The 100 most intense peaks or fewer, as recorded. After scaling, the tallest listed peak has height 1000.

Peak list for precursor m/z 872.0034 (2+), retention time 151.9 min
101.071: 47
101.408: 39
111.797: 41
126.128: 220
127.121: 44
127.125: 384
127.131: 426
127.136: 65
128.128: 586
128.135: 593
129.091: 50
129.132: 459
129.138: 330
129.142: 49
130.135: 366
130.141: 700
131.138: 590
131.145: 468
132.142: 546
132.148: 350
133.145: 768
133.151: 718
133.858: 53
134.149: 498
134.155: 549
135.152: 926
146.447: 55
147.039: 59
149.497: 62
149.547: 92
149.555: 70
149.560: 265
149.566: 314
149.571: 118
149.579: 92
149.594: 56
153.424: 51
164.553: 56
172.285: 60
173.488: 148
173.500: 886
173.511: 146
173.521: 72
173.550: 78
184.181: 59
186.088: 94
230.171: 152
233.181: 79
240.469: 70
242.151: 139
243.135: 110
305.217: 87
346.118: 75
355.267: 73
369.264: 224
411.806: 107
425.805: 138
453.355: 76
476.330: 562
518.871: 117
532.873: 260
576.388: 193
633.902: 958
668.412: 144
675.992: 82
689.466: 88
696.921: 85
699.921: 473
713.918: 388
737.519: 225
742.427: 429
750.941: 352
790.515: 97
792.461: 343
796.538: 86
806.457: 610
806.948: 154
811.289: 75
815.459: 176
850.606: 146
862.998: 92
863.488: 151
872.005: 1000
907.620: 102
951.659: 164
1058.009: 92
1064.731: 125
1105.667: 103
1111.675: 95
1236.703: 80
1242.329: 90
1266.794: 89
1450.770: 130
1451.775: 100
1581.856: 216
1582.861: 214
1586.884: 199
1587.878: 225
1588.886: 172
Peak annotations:
ion	m/z
imm. Q	101.071
tag reporter	126.128
tag reporter	127.121
tag reporter	127.125
tag reporter	127.131
tag reporter	127.136
tag reporter	128.128
tag reporter	128.135
tag reporter	129.132
tag reporter	129.138
tag reporter	129.142
tag reporter	130.135
tag reporter	130.141
tag reporter	131.138
tag reporter	131.145
tag reporter	132.142
tag reporter	132.148
tag reporter	133.145
tag reporter	133.151
tag reporter	134.149
tag reporter	134.155
tag reporter	135.152
y2-H2O	242.151
y2-NH3	243.135
whole tag	305.217
internal C[+57.0215]GQ	346.118
b5 2+	576.388
b6 2+	633.902
b7 2+	713.918
b1	737.519
b8 2+	742.427
b9 2+	806.457
b2	850.606
precursor-H2O 2+	862.998
precursor-NH3 2+	863.488
precursor 2+	872.005
b3	951.659
b4	1064.731
b6	1266.794
Assignment: [+304.2071]-K[+304.2071]ITISDC[+57.0215]GQL
Reliability: 0.99
Mods: a TMTpro tag on the N-terminus, a TMTpro tag on K1 and carbamidomethylation on C7; Elemental formula: C63[13C]14H133N15[15N]4O23S; Theoretical neutral mass: 1741.9894 Da; Matched intensity: 62%; Bonds covered: 9 of 9; Protein: Peptidyl-prolyl cis-trans isomerase A (Ppia, P17742); Protein positions: 155-164; Residues the ladder does not order: none

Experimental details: The specimen is from Mus musculus. The digest was prepared with trypsin. Measured on Orbitrap Fusion (HCD).